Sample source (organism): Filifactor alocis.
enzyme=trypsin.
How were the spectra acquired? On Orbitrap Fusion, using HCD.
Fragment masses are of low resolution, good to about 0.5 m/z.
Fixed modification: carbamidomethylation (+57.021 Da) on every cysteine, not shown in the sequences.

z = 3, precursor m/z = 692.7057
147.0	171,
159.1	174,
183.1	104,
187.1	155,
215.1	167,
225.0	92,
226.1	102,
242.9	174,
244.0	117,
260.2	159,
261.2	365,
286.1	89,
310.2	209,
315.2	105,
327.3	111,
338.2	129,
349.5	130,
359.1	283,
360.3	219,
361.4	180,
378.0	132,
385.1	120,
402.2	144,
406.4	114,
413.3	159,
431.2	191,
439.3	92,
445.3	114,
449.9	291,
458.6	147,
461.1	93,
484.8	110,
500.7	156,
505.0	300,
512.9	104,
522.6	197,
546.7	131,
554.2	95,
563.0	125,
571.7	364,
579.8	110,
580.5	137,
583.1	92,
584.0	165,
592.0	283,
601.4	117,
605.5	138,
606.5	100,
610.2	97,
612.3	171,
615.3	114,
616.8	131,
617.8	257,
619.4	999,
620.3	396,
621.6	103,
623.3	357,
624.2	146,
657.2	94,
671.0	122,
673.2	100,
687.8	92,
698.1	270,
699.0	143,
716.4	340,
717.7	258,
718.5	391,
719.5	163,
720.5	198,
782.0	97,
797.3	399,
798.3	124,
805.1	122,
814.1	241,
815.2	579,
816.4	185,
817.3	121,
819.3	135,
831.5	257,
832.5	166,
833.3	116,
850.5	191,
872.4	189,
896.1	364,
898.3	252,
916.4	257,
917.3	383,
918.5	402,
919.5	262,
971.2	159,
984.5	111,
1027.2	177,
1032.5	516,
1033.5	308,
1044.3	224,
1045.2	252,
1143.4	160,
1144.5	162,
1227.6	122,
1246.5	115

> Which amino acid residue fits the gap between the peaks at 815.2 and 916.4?
gap=101.2; residue=threonine (T); residue mass=101.0

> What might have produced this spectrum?
ELSRDDVTQNSLVPYVLK, 0.99

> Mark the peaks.
147.0 = y1 | 215.1 = a2 | 260.2 = y2 | 359.1 = y3 | 458.6 = b8^2 | 579.8 = b10^2 | 601.4 = b5 or y5-H2O | 619.4 = y5 | 620.3 = y5 M+1 | 623.3 = b11^2 | 716.4 = b6 | 718.5 = y6 | 719.5 = y6 M+1 | 797.3 = b7-H2O | 798.3 = b7-H2O M+1 | 815.2 = b7 | 831.5 = y7 | 832.5 = y7 M+1 | 916.4 = b8 | 917.3 = y16^2 | 918.5 = y8 | 919.5 = y8 M+1 | 1032.5 = y9 | 1033.5 = y9 M+1

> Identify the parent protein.
Peptidase M16 inactive domain protein (HMPREF0389_00298, D6GRU2), residues 34 to 51.

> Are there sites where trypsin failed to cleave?
1 (after R4).

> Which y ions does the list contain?
y1, y2, y3, y5, y6, y7, y8, y9 and y16.

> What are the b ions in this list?
b6, b7, b8, b10 and b11.